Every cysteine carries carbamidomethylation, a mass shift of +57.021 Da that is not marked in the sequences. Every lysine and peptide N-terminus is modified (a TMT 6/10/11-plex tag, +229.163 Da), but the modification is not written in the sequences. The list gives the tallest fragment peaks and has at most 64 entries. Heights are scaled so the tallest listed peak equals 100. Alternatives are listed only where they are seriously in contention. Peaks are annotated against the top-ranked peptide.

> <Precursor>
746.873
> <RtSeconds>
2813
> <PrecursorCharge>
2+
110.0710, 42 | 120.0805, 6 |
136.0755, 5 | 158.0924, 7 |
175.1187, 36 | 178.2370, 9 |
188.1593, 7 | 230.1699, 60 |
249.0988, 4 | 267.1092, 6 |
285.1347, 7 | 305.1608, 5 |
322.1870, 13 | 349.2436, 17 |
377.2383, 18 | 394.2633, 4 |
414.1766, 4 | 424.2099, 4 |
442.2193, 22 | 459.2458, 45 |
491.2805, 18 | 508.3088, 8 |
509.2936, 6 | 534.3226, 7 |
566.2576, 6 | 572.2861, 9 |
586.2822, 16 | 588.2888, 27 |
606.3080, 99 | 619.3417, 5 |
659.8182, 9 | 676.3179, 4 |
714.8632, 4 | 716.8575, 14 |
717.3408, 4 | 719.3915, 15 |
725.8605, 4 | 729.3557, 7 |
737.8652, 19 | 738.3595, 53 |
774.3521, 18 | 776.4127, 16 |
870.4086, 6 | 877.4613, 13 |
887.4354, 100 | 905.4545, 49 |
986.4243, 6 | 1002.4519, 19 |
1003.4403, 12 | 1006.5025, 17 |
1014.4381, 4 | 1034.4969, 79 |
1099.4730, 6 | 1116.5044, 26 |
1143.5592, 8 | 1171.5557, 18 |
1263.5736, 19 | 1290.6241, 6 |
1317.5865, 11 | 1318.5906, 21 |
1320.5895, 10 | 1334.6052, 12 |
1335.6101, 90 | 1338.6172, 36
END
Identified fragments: 175.1187 [y1 +R], 322.1870 [y2 +F], 459.2458 [y3 +H], 588.2888 [y4 +E], 774.3521 [y6 +GE], 887.4354 [y7 +L], 1116.5044 [y9 +ND], 377.2383 [b1 +F], 491.2805 [b2 +N], 606.3080 [b3 +D], 719.3915 [b4 +L], 776.4127 [b5 +G], 905.4545 [b6 +E], 1034.4969 [b7 +E], 1171.5557 [b8 +H], 586.2822 [b8^2], 659.8182 [b9^2 +F], 158.0924 [y1-NH3], 305.1608 [y2-NH3], 442.2193 [y3-NH3], 870.4086 [y7-NH3], 1099.4730 [y9-NH3], 349.2436 [a1], 877.4613 [a6], 1006.5025 [a7], 1143.5592 [a8], 737.8652 [parent-H2O^2], 738.3595 [parent-NH3^2], 249.0988 [int(EH-H2O)], 267.1092 [int(EH)], 285.1347 [int(HF)], 414.1766 [int(EHF)], 110.0710 [H immonium], 120.0805 [F immonium], 230.1699 [whole tag]
Sequence: FNDLGEEHFR
Confidence: very high, 99%
Molecular formula: C64[13C]4H98N17[15N]O20
Matched intensity: 72%
Bonds covered: 9 of 9
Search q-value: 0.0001
Neutral mass: 1491.731 Da
Order not shown by the fragments: none

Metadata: In terms of species, the sample is from Felis catus. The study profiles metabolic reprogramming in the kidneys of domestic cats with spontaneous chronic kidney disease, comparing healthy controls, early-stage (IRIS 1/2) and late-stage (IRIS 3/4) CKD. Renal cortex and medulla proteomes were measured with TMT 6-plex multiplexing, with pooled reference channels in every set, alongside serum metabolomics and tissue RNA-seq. Sample conditions: material: kidney medulla. Peptides were produced with trypsin as the protease. Spectra from Orbitrap Fusion Lumos.